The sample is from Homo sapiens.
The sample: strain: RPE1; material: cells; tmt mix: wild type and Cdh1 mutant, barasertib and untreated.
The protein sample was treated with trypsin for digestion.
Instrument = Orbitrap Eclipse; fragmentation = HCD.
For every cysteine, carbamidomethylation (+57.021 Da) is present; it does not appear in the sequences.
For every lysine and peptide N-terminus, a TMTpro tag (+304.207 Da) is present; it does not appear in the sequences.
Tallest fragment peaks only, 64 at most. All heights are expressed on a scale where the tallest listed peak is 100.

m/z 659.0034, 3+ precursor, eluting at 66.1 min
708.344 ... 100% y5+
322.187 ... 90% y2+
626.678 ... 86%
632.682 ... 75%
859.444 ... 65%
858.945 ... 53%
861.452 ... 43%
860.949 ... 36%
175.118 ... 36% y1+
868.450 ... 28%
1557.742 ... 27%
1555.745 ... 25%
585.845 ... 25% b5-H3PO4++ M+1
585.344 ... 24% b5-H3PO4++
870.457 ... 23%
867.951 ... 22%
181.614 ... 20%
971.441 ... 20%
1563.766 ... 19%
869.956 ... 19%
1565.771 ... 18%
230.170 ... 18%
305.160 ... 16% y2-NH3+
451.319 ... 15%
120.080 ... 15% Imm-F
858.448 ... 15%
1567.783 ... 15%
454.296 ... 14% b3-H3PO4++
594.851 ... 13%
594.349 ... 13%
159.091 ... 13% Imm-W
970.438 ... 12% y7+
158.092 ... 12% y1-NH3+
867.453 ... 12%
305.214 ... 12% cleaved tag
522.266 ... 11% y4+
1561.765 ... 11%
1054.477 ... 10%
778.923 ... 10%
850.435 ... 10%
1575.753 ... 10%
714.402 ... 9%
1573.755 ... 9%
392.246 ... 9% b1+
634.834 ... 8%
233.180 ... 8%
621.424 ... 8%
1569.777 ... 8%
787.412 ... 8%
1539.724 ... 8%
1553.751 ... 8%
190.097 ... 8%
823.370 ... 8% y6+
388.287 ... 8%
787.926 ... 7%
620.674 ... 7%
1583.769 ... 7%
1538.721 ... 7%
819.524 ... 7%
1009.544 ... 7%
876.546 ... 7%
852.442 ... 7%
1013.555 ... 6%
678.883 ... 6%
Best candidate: SKT(+79.97)FDWAEFR (prob. 95%)
Modified residues: phosphorylation on T3 | Share of listed intensity explained: 31% | Measured neutral mass: 1973.988 Da